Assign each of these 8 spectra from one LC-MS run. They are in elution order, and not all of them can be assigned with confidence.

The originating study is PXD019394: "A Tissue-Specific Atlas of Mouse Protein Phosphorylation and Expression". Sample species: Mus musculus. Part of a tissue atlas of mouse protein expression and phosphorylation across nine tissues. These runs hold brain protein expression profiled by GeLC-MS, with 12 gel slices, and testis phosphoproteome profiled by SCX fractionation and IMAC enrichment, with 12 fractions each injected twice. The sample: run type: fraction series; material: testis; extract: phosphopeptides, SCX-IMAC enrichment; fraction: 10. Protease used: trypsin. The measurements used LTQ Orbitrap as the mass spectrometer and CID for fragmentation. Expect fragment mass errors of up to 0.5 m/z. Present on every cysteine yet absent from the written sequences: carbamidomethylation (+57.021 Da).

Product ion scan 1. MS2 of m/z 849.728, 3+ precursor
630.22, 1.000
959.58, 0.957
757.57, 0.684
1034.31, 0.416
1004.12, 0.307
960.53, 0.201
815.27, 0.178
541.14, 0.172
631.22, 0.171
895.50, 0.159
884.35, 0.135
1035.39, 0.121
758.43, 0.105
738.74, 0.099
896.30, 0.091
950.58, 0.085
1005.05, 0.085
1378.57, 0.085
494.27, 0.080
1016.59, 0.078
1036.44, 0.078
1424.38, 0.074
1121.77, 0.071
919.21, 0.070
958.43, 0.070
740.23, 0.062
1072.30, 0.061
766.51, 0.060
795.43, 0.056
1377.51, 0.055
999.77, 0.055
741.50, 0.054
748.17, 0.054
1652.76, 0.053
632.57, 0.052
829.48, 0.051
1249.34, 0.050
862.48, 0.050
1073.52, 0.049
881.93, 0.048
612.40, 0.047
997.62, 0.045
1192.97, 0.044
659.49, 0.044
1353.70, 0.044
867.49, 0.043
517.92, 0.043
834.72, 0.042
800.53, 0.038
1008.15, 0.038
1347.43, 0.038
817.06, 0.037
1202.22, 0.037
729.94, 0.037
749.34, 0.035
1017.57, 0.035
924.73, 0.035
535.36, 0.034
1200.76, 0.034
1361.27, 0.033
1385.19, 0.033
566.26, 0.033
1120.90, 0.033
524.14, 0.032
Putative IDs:
#1 PEKGEPPALDPESQGGEAQPPECK (firm)
Elemental formula: C107H167N29O41S
Monoisotopic mass: 2546.1595 Da
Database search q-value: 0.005
What each peak is:
ion	m/z
b5-NH3	524.14
b5	541.14
b11++	566.26
y5	630.22
y5 isotope	631.22
b14++	738.74
y6-H2O	740.23
y14++	757.57
b16++	795.43
y15++	815.27
y7	829.48
b18++	895.50
b19-H2O++	950.58
y8	958.43
b19++	959.58
y19++	1004.12
b20++	1008.15
b10	1034.31
b10 isotope	1035.39
y10	1072.30
b22++	1120.90
b13	1347.43

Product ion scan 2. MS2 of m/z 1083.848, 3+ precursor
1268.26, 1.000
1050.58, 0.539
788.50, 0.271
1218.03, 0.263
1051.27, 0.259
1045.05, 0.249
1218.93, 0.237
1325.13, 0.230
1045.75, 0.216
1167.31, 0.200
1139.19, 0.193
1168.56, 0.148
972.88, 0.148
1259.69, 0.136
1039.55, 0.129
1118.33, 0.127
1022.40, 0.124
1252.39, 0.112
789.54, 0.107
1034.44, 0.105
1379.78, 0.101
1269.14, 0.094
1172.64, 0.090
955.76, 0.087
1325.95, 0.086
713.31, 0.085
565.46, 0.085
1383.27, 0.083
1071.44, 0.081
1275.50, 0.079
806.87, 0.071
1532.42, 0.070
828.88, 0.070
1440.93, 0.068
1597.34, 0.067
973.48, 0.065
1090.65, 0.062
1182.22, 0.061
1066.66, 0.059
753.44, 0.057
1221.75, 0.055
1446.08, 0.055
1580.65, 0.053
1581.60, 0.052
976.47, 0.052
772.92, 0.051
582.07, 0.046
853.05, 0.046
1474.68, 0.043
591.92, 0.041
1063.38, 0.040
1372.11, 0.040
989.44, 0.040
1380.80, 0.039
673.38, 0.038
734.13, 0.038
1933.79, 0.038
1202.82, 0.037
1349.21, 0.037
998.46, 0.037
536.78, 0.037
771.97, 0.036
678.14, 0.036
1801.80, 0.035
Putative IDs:
#1 IADGNEITTGTMVSSIDSEKQDS[Phospho]PPPKPPR via the M+2 peak (fair)
What each peak is:
ion	m/z
b7	713.31
y7	788.50
y7 isotope	789.54
y8	955.76
a11 or y29+++	1045.75
parent-H3PO4+++	1050.58
y21-H3PO4++	1118.33
y21++	1167.31
y22++	1218.03
b23-H2O++	1221.75
y23++	1268.26
y24++	1325.13
y28++	1532.42

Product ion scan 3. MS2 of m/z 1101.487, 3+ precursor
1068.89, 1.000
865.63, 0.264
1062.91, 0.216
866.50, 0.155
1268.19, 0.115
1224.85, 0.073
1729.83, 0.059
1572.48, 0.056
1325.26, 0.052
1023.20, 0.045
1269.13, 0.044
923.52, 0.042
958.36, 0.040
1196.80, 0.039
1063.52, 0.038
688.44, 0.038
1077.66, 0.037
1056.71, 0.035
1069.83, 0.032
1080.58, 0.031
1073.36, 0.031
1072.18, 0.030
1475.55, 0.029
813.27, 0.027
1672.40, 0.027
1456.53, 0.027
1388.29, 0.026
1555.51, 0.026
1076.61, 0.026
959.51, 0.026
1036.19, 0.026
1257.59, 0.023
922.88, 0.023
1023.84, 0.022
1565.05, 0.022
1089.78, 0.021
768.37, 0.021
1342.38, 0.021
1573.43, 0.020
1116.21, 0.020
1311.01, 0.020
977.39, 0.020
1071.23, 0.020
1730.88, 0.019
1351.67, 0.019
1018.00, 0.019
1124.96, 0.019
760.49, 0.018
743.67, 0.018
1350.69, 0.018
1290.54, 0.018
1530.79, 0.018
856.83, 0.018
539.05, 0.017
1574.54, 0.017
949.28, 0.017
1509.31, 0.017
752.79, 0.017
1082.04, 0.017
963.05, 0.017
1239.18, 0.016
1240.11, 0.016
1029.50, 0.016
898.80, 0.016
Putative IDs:
#1 KGS[Phospho]TEALSGCSVEADPEEVEEEEKQISQR via the M+1 peak (fair)
#2 KGST[Phospho]EALSGCSVEADPEEVEEEEKQISQR via the M+1 peak (speculative)
#3 KGSTEALS[Phospho]GCSVEADPEEVEEEEKQISQR via the M+1 peak (speculative)
What each peak is for the first candidate:
ion	m/z
b9-H3PO4	813.27
y14++	865.63
y15++	922.88
y16++	958.36
y17++	1023.20
y18-H2O++	1063.52
parent-H3PO4+++	1068.89
y19++	1116.21
y21++	1224.85
y22++	1268.19
b26++	1456.53
b15	1572.48
b15 isotope	1573.43
y14	1729.83
y14 isotope	1730.88

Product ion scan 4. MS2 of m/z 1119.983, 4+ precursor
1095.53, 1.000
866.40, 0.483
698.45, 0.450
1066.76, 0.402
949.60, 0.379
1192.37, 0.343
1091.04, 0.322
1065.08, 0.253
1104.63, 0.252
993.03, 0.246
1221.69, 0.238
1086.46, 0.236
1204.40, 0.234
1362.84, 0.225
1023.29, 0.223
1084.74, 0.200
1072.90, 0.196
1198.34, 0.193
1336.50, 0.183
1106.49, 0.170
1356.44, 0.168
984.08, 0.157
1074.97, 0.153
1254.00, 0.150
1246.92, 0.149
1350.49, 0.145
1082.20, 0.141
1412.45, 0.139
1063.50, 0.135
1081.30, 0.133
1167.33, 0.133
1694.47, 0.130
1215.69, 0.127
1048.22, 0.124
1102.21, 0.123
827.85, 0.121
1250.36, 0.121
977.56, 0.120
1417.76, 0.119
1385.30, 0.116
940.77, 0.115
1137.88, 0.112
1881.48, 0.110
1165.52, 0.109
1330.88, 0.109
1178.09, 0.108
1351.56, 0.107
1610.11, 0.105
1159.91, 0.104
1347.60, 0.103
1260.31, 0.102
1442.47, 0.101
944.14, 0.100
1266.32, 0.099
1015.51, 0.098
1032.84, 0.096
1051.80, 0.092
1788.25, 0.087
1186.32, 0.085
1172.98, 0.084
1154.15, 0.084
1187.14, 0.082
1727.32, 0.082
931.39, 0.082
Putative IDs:
#1 SHS[Phospho]PTQNQSLEEHDQVSPSTCS[Phospho]PKMDEPNTTPAPPPFLK via the M+1 peak (speculative)
#2 SHS[Phospho]PTQNQSLEEHDQVS[Phospho]PSTCSPKMDEPNTTPAPPPFLK via the M+1 peak (speculative)
#3 SHSPTQNQSLEEHDQVS[Phospho]PSTCS[Phospho]PKMDEPNTTPAPPPFLK via the M+1 peak (speculative)
#4 S[Phospho]HS[Phospho]PTQNQSLEEHDQVSPSTCSPKMDEPNTTPAPPPFLK via the M+1 peak (speculative)
What each peak is for the first candidate:
ion	m/z
y6	698.45
y8	866.40
b17-H3PO4++	944.14
b27+++	1066.76
b20-H3PO4++	1086.46
parent-H3PO4++++	1095.53
y29+++	1106.49
y31+++	1172.98
y21++	1198.34
b21++ or y32+++	1215.69
y22++	1246.92
b23++	1347.60
b24-H3PO4++	1362.84

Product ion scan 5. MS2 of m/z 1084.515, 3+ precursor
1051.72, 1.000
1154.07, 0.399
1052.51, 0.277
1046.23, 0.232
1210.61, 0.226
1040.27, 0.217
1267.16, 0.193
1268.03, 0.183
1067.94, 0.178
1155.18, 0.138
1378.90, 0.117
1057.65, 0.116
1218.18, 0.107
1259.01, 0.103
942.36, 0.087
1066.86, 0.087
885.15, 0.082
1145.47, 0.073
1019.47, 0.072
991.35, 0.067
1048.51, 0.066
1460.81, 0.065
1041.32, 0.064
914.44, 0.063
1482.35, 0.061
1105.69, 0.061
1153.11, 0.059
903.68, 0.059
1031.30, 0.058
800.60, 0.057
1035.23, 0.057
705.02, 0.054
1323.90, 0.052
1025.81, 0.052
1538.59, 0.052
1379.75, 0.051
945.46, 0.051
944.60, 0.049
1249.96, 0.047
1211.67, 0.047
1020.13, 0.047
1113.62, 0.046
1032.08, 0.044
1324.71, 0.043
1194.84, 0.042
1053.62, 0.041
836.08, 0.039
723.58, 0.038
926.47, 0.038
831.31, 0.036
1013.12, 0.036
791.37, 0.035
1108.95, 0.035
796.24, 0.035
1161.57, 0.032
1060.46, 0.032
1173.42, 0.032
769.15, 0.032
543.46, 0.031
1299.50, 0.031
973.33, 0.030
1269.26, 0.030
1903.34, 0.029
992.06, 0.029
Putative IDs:
#1 SASACQILINNPVNACELS[Phospho]PKGKEEAVDR via the M+1 peak (firm)
Elemental formula: C131H221N40O50PS2
Monoisotopic mass: 3249.5159 Da
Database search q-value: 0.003
What each peak is:
ion	m/z
y12++	705.02
y14-H3PO4++	800.60
b8	831.31
y15-H3PO4++	836.08
y15++	885.15
b9-H2O	926.47
y16++ or y17-H3PO4++	942.36
b9	944.60
b19-H3PO4++	1013.12
y18++	1040.27
parent-H3PO4+++	1051.72
y20++ or b22-H3PO4++	1154.07
y21-H3PO4++	1161.57
y21++	1210.61
b23-H3PO4++ or y22-H3PO4++	1218.18
b23-NH3++ or y22-NH3++	1259.01
y22++ or b23++	1267.16
y23++	1323.90
y24-H2O++	1378.90

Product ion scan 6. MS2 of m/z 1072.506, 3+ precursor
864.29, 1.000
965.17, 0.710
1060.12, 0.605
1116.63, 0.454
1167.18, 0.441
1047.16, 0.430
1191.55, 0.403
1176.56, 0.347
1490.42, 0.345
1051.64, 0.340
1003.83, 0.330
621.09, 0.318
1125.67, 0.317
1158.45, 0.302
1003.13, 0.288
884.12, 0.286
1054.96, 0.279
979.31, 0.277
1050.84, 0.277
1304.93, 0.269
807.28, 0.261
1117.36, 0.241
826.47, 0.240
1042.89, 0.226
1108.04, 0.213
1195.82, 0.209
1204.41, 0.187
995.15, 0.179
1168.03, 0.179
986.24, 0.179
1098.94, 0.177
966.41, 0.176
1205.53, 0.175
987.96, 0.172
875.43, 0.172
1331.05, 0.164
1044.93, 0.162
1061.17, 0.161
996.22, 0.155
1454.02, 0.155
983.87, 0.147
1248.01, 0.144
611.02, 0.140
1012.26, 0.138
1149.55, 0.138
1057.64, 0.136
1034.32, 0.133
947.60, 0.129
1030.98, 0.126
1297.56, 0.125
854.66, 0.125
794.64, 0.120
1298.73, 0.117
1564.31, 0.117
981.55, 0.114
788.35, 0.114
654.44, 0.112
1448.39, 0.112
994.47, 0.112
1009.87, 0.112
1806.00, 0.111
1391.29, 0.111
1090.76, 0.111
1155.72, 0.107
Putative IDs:
#1 GTEGHQGPLTCVATNQDGSLILTGSVDCQAK via the M+1 peak (good)
Elemental formula: C131H216N40O50S2
Monoisotopic mass: 3213.5030 Da
What each peak is:
ion	m/z
y5	621.09
y7	807.28
b16++	826.47
y8	864.29
b17++	884.12
y9	965.17
b20++	1012.26
b21-H2O++	1060.12
b22-H2O++	1116.63
b22++	1125.67
b23-H2O++	1167.18
b23++	1176.56
y11	1191.55
b24++	1204.41
b25++	1248.01
b26++	1297.56

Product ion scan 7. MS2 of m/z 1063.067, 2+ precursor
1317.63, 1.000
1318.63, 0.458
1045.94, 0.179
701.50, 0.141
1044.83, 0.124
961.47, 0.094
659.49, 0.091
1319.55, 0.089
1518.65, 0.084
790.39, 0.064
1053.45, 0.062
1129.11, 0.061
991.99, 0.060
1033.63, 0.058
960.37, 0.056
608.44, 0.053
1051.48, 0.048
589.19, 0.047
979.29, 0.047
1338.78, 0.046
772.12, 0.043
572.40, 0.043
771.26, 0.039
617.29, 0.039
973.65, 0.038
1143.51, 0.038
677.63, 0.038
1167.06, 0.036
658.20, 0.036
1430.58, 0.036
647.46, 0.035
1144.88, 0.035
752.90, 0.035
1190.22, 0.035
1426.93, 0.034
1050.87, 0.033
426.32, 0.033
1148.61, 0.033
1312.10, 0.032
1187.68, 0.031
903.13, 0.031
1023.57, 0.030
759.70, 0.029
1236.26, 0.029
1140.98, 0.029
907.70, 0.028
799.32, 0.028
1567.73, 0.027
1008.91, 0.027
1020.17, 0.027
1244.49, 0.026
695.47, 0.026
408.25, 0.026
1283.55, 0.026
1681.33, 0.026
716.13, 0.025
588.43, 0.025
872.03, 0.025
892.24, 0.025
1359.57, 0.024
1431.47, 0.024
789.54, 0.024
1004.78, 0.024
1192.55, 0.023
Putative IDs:
#1 ELNSYSIPFLGSDISVVKR via the M+1 peak (fair)
What each peak is:
ion	m/z
b4-H2O	426.32
y5	588.43
b5-H2O	589.19
y12++	659.49
y6	701.50
b7-NH3	790.39
y7-NH3	799.32
y9	960.37
b9	1051.48
y12	1317.63
y12 isotope	1318.63
b14-H2O	1518.65

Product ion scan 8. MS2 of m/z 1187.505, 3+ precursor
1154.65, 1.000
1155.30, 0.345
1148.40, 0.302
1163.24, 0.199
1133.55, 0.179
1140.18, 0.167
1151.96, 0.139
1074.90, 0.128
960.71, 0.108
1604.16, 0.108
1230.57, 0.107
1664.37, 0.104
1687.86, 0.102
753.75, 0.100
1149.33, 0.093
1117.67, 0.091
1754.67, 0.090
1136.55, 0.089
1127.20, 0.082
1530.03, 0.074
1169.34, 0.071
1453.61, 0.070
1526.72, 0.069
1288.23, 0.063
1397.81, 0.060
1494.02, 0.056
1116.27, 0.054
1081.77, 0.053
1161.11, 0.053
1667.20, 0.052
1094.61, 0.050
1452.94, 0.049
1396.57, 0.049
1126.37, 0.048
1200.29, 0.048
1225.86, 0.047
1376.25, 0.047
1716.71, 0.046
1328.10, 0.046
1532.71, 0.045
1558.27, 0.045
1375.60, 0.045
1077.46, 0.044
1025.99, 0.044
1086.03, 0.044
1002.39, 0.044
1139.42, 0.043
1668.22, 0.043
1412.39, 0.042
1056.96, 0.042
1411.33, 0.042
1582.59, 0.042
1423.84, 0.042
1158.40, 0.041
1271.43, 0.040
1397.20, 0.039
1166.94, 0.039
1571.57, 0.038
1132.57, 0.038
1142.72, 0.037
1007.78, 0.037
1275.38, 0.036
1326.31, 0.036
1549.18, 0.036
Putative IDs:
#1 KGS[Phospho]STDISEDWEKDFDLDM[Oxidation]TEEEVQMALSK via the M+1 peak (tentative)
#2 KGSS[Phospho]TDISEDWEKDFDLDM[Oxidation]TEEEVQMALSK via the M+1 peak (speculative)
#3 KGS[Phospho]STDISEDWEKDFDLDMTEEEVQM[Oxidation]ALSK via the M+1 peak (speculative)
#4 KGSST[Phospho]DISEDWEKDFDLDM[Oxidation]TEEEVQMALSK via the M+1 peak (speculative)
What each peak is for the first candidate:
ion	m/z
b16++	960.71
b10-H3PO4	1002.39
b18-H3PO4++	1025.99
b18++	1074.90
b19-NH3++	1140.18
b19++	1148.40
parent-H3PO4+++	1154.65
y10	1163.24
y20++	1230.57
y21++	1288.23
b22++	1328.10
b27-H3PO4++	1558.27
b26++	1571.57
y27++	1604.16
y29-H3PO4++	1667.20
y28++	1687.86
y15	1754.67